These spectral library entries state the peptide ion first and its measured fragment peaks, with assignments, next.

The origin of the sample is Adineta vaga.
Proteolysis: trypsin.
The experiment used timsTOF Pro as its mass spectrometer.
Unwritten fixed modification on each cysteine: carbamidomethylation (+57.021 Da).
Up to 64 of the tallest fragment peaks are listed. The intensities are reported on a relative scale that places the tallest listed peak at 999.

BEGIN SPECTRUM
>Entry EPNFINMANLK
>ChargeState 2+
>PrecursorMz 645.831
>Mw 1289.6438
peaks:
1064.561,145 <y9>;
1049.582,82;
1047.547,39;
1039.567,46;
986.558,34;
961.509,45;
950.512,170 <y8>;
918.461,35;
902.512,49;
899.415,31 <b8-18>;
880.451,112;
859.423,32;
829.370,46;
828.368,36 <b7-18>;
803.442,568 <y7>;
800.485,31;
788.428,39;
780.404,32;
779.401,30;
774.466,54;
773.473,63;
771.883,55;
747.900,30;
712.394,57;
711.380,105;
701.327,152;
697.329,33 <b6-18>;
690.359,999 <y6>;
674.293,41;
673.334,144 <y6-17>;
672.387,35;
672.360,41;
656.305,60;
584.295,74;
583.288,61 <b5-18>;
581.309,131 <y10^2>;
580.775,34;
576.319,181 <y5>;
572.796,33 <y10-17^2>;
559.293,55 <y5-17>;
556.276,37;
555.284,36;
544.257,71;
538.269,60;
532.245,33;
514.371,59;
488.208,33 <b4>;
486.723,30;
470.206,220 <b4-18>;
461.224,38;
445.279,121 <y4>;
442.210,423;
432.210,37;
431.168,101 <int(NMAN)>;
425.180,35;
401.286,46;
387.166,31;
375.199,55 <int(NFI)>;
374.239,123 <y3>;
323.135,458 <b3-18>;
317.126,55 <int(NMA)>;
260.207,38;
243.110,40;
217.097,30
END SPECTRUM
Assignment confidence: 99%